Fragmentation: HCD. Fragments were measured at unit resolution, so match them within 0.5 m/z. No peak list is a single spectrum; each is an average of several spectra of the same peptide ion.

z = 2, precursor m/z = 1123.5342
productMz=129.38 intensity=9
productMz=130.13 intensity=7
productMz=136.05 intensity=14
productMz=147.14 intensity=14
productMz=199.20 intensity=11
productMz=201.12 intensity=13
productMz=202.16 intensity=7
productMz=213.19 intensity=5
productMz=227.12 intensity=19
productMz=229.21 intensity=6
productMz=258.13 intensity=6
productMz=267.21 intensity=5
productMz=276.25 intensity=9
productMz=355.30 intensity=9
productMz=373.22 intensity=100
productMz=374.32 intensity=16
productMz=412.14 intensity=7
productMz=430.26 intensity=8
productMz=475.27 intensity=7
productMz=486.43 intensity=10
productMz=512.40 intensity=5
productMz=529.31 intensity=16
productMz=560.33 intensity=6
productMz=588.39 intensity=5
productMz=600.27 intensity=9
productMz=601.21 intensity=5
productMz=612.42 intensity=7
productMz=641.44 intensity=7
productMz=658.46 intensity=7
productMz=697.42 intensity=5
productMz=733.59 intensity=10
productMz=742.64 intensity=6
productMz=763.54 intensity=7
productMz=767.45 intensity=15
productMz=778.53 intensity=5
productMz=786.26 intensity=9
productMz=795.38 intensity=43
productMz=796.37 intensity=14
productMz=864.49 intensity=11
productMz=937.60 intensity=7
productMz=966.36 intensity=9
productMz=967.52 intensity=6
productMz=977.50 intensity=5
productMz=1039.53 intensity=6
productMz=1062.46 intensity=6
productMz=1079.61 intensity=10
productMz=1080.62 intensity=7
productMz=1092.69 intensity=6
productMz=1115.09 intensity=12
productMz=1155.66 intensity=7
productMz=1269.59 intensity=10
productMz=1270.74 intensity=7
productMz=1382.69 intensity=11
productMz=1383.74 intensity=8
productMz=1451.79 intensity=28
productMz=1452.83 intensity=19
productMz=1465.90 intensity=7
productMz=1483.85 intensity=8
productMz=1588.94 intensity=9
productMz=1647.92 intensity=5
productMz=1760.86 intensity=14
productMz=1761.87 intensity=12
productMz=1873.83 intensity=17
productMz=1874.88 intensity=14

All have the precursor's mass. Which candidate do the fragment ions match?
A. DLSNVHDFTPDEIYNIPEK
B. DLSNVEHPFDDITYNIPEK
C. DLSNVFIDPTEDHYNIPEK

Choose B, DLSNVEHPFDDITYNIPEK. Ion types: b and y; matched: 18 for A, 25 for B and 16 for C.

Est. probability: 0.99
Assigned peaks:
130.13 y1-NH3
136.05 imm Y
147.14 y1
201.12 a2
229.21 b2
258.13 y2-H2O
276.25 y2
355.30 y3-H2O
373.22 y3
374.32 y3 13C
412.14 b4-H2O
430.26 b4
486.43 y4
512.40 b5-NH3
529.31 b5
600.27 y5
641.44 b6-NH3
658.46 b6
763.54 y6
767.45 a7
778.53 b7-NH3
795.38 b7
796.37 b7 13C
864.49 y7
937.60 b16++
966.36 y16++
977.50 y8
1039.53 b9
1092.69 y9
1269.59 b11
1270.74 b11 13C
1382.69 b12
1383.74 b12 13C
1451.79 y12
1452.83 y12 13C
1483.85 b13
1588.94 y13
1760.86 b15
1761.87 b15 13C
1873.83 b16
1874.88 b16 13C